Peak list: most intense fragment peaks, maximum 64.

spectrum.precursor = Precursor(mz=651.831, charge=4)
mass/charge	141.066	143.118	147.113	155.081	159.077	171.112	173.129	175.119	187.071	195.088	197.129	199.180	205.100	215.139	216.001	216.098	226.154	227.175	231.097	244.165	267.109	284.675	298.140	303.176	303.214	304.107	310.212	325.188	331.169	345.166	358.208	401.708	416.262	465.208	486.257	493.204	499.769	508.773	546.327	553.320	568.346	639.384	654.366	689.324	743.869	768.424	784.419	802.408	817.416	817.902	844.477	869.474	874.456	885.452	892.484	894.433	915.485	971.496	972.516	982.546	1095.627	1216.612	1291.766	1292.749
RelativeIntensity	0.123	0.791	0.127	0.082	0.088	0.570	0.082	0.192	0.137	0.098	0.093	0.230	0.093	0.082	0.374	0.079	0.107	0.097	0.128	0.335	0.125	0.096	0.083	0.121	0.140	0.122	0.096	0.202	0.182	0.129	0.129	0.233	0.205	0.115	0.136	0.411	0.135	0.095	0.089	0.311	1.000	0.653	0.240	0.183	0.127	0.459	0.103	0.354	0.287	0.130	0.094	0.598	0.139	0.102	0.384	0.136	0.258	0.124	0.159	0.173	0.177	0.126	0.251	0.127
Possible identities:
1. TMVDRAEAERDVLFPGYTHLQR: 0.90
Mods: none; Calculated monoisotopic mass: 2603.2915 Da; Bonds covered: 9 of 21; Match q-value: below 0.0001
Identified fragments: y1 175.119; a2 205.100; y2 303.176; y3 416.262; y8²⁺ 486.257; y4 553.320; y5 654.366; b13²⁺ 743.869; y7 874.456; b16²⁺ 894.433; y8 971.496

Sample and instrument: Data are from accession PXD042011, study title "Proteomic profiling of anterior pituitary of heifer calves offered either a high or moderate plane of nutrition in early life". The sample comes from Bos taurus. The study asks how an enhanced plane of nutrition in early life affects the anterior pituitary proteome of heifer calves. Calves were fed a high or moderate plane of nutrition from 3 to 21 weeks of age. Anterior pituitary tissue was then harvested for label-free proteomics. Frozen pituitary tissue was bead-homogenised and the protein extracted, then digested with the PreOmics iST kit. Label-free LC-MS/MS used an M-Class UPLC coupled to a Q Exactive HF-X in random order. Proteins were quantified with MaxQuant. Experimental condition: material: anterior pituitary; time: 21 weeks of age. Digestion: trypsin. The fragmentation method was HCD.